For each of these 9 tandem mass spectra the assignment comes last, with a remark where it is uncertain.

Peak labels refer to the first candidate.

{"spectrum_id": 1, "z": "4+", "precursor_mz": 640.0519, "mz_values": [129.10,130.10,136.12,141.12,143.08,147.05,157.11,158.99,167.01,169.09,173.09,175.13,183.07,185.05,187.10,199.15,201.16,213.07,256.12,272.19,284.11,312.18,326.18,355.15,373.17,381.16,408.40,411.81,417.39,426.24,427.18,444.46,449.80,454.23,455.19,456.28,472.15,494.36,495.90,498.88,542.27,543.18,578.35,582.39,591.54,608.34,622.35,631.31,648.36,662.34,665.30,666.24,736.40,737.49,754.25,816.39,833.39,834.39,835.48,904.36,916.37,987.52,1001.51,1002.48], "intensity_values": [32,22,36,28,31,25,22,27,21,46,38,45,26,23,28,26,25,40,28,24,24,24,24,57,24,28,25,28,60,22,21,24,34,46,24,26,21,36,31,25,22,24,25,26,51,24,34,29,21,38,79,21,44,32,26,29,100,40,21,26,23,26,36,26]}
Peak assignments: no assignments
Best hit: no peptide assigned

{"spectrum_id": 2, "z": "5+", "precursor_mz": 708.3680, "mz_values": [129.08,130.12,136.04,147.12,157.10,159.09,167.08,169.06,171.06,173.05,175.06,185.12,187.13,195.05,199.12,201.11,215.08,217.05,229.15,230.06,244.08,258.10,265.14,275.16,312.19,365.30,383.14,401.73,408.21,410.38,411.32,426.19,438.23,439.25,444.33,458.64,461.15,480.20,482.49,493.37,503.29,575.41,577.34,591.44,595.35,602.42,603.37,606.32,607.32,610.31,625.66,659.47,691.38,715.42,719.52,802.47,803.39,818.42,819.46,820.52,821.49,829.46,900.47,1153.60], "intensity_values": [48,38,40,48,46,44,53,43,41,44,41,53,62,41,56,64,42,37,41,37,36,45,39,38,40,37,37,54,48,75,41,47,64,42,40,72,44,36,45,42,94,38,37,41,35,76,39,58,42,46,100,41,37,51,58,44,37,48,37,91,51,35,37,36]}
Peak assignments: no assignments
Best hit: no peptide assigned

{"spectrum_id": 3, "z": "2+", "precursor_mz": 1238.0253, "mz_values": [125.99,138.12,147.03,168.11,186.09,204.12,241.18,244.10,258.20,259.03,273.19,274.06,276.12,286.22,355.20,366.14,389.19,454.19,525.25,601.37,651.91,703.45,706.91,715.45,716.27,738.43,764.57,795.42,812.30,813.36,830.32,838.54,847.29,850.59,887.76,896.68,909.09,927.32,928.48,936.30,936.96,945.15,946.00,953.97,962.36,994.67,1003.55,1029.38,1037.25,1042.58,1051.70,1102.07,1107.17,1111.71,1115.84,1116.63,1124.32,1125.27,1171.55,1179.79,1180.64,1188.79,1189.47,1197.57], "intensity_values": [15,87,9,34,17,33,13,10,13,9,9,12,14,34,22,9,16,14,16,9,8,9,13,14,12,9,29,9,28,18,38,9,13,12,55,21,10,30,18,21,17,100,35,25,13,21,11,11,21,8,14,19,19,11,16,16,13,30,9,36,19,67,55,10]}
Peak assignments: no assignments
Best hit: not identified

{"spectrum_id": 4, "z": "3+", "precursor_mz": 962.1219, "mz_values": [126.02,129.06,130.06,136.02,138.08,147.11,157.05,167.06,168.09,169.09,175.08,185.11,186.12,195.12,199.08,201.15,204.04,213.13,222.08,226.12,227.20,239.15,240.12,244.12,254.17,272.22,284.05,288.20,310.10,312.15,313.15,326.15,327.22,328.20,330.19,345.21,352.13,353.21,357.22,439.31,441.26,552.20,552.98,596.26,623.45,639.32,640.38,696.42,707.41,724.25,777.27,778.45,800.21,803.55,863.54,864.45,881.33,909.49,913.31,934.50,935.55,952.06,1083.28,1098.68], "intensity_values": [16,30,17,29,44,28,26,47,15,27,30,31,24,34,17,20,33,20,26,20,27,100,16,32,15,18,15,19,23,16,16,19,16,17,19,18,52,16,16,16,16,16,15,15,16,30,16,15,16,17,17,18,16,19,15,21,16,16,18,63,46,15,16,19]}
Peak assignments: no assignments
Best hit: not identified

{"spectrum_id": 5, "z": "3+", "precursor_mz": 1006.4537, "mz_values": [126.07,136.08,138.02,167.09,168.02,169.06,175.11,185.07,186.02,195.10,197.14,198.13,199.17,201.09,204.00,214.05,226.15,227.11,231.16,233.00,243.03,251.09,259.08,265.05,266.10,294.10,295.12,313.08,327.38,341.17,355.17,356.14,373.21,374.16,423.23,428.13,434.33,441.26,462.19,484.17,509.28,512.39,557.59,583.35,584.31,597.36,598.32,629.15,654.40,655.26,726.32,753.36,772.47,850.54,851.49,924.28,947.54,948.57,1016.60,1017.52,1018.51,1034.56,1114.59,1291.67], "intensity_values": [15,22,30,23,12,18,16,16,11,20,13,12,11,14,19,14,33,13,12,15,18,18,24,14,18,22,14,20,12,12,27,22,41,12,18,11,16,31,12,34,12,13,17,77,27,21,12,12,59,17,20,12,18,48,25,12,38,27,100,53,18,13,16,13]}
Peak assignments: no assignments
Best hit: none found

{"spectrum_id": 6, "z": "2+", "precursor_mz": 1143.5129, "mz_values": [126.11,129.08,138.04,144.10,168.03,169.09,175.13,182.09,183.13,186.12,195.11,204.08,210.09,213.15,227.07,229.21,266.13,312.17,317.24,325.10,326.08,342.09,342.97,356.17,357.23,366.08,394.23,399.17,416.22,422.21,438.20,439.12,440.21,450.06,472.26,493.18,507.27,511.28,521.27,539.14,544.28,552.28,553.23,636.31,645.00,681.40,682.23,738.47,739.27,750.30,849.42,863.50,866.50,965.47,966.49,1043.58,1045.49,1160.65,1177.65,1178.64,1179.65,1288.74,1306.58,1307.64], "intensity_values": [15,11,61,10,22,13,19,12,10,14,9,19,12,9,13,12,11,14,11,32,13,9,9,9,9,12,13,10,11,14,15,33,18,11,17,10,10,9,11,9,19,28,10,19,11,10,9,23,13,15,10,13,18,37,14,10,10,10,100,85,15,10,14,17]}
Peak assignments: no assignments
Best hit: no reliable match

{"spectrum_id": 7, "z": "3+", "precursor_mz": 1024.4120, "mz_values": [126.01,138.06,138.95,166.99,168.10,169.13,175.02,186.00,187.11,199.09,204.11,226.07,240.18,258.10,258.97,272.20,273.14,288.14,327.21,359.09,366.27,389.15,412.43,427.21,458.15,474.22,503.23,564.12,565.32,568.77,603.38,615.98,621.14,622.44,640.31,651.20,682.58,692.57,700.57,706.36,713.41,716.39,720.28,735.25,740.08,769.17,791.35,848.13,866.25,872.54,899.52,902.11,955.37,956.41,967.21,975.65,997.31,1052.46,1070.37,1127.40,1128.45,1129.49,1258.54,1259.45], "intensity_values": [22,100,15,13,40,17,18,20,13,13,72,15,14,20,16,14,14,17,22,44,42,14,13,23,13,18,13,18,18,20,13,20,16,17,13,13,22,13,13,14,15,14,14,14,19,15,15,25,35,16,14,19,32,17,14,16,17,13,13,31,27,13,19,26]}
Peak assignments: no assignments
Best hit: no reliable match

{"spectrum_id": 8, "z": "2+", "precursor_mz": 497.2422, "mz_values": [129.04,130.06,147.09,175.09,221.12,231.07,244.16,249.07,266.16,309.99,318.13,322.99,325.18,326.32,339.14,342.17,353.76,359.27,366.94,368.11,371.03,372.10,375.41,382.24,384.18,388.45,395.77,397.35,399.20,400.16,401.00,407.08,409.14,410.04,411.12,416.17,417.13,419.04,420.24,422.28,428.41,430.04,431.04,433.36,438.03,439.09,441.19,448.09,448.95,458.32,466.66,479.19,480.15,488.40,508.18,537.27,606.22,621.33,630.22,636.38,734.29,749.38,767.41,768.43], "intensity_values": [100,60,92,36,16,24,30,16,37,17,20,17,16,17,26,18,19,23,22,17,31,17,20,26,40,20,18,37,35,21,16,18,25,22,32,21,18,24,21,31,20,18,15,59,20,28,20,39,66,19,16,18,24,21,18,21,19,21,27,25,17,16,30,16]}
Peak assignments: 147.09 y1+; 359.27 y3+; 433.36 y7++; 266.16 b2+; 734.29 b6+; 129.04 y1-H2O+; 630.22 y6-H3PO4+; 767.41 y7-H3PO4+; 384.18 y7-H3PO4++; 249.07 b2-NH3+; 422.28 b4-H3PO4+; 537.27 b5-H3PO4+; 636.38 b6-H3PO4+; 749.38 b7-H3PO4+; 325.18 a3+; 448.09 p-H3PO4++; 488.40 p-H2O++; 768.43 y7-H3PO4+ isotope
Best hit: KHSS[Phospho]DVLK (85%); else KHS[Phospho]SDVLK (15%)
The site of the modification is ambiguous.
Modified residues: phosphorylation on S4
Chemical formula: C39H69N12O16P
Cleavages seen: 5 of 7
Protein's organism: Mus musculus
Residues the ladder does not order: S3-D5

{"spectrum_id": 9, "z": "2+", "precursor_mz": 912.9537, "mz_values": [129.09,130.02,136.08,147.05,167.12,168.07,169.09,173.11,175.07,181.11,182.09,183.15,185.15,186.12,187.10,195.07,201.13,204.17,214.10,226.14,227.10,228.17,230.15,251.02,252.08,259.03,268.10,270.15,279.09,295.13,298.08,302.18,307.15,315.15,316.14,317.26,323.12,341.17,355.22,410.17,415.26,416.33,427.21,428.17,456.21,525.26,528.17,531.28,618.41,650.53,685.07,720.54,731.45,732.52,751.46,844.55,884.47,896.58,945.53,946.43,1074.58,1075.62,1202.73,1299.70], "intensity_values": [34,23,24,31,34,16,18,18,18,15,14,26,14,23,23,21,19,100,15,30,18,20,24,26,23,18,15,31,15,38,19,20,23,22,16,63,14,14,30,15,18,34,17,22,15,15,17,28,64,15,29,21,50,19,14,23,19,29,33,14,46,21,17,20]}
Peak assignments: 147.05 y1+; 204.17 y2+; 317.26 y3+; 416.33 y4+; 531.28 y5+; 618.41 y6+; 731.45 y7+; 844.55 y8+; 945.53 y9+; 1074.58 y10+; 1202.73 y11+; 1299.70 y12+; 650.53 y12++; 201.13 b2+; 751.46 b7+; 129.09 y1-H2O+; 186.12 y2-H2O+; 187.10 y2-NH3+; 685.07 y13-H3PO4++; 720.54 y14-H3PO4++; 183.15 b2-H2O+; 270.15 b3-H2O+; 341.17 b4-H2O+; 428.17 b5-H3PO4+; 525.26 b6-H3PO4+; 173.11 a2+; 732.52 y7+ isotope; 946.43 y9+ isotope; 1075.62 y10+ isotope
Best hit: LSSAS[Phospho]PQETIISDVLGK (90%); else LSS[Phospho]ASPQETIISDVLGK (10%)
The site of the modification is ambiguous.
Modified residues: phosphorylation on S5
Chemical formula: C75H130N19O31P
Cleavages seen: 13 of 16
Protein's organism: Mus musculus
Residues the ladder does not order: L1-S2, S3-S5

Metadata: Sample: Mus musculus. For these measurements the instrument was Orbitrap Fusion Lumos. Fragments were measured at unit resolution, so match them within 0.5 m/z.